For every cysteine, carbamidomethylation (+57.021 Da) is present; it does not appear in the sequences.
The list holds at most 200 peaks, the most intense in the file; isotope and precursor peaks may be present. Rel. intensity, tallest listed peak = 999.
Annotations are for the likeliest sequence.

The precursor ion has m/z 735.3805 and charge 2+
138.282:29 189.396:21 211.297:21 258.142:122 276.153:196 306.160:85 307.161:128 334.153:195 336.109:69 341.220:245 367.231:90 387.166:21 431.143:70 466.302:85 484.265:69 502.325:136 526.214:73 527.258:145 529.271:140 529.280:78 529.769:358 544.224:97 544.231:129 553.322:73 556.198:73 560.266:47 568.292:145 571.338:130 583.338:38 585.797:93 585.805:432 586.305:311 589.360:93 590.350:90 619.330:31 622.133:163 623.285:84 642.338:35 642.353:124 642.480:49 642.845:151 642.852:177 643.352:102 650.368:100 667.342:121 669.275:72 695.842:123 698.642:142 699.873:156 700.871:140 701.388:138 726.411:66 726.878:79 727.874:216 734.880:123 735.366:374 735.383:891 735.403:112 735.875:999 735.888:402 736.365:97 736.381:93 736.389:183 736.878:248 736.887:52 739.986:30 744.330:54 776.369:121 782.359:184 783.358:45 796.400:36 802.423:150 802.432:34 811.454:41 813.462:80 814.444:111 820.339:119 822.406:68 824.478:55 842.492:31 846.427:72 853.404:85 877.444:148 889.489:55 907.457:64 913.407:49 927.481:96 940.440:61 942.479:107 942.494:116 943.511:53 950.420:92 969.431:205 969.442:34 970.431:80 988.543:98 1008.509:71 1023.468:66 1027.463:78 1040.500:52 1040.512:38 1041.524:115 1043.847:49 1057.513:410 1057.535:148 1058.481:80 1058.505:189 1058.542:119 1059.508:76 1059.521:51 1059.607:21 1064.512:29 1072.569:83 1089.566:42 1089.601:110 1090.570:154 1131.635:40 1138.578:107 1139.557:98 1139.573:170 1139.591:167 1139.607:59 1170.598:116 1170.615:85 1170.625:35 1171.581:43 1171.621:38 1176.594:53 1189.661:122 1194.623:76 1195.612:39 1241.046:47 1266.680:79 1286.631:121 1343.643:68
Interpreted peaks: 258.142 y2-18 | 276.153 y2 | 502.325 y4 | 529.271 y9^2+ | 571.338 y5-18 | 585.805 y10^2+ | 586.305 y10^2+ 13C | 589.360 y5 | 642.353 y11^2+ | 642.852 y11^2+ 13C | 643.352 y11^2+ 13C2 | 699.873 y12^2+ | 726.411 y6 | 726.878 precursor-17^2+ | 735.383 precursor^2+ | 735.888 precursor^2+ 13C | 736.389 precursor^2+ 13C2 | 736.887 precursor^2+ 13C3 | 744.330 b7 | 813.462 y7 | 942.494 y8 | 950.420 b9-18 | 1040.500 y9-17 | 1057.513 y9 | 1170.598 y10 | 1176.594 b11-18 | 1194.623 b11 | 1266.680 y11-17
Top candidate: ADLIDESHSLIEK
ID confidence: near certain
Formula: C63H104N16O24
Protein: GTP-binding protein (NEF87_003777, A0ABY6HVE7)
Protein's organism: Candidatus Lokiarchaeum
Order not fixed by the main ion series: E12-K13

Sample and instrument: Sample organism: Candidatus Lokiarchaeum ossiferum. Experimental condition: material: formaldehyde-crosslinked cell lysate; treatment: IgG beads (control); extract: immunoprecipitation, on-bead digest. Digestion protease: trypsin. MS instrument: timsTOF HT.